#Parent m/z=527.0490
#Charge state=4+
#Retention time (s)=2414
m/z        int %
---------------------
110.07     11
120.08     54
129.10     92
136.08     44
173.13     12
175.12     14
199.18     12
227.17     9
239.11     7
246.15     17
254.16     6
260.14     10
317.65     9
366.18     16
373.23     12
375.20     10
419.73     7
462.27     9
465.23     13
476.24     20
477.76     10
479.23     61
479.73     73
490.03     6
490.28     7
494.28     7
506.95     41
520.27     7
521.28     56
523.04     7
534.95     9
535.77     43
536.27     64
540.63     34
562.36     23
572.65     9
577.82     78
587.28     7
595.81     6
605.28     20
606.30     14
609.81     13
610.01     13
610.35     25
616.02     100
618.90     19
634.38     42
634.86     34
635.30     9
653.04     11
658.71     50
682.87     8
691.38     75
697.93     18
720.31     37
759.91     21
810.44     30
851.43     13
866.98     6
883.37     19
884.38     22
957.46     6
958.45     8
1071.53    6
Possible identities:
1. MKLLTHNLLSSHVRGVGSR 0.99
Calculated monoisotopic mass: 2104.1688 Da | Precursor mass error: -0.9 ppm | Cleavages seen: 11 of 18 | Protein: Multifunctional methyltransferase subunit TRM112-like protein (TRMT112, Q9UI30) | Location: 1-19 | Protein's organism: Homo sapiens | Precursor neutral mass: 2104.167 Da | Residues the ladder does not order: S11-S18
Ions assigned: [(110.07, "imm(H)"), (175.12, "y1"), (260.14, "b2"), (373.23, "b3"), (419.73, "b7 2+"), (477.76, "y9 2+"), (494.28, "y18 4+"), (506.95, "y14 3+"), (521.28, "y10 2+"), (540.63, "y15 3+"), (577.82, "y11 2+"), (616.02, "y17 3+"), (658.71, "y18 3+"), (682.87, "y13-NH3 2+"), (691.38, "y13 2+"), (759.91, "y14 2+"), (810.44, "y15 2+"), (866.98, "y16 2+")]
Probably co-isolated: RPEHGGPPELFYDETEAR/4 at m/z 525.75, with y2 246.15, b2 254.16, y3 375.20, y4 476.24, y5 605.28, y6 720.31

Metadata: Sample origin: Homo sapiens. The digesting enzyme was trypsin. Spectra were acquired by HCD fragmentation.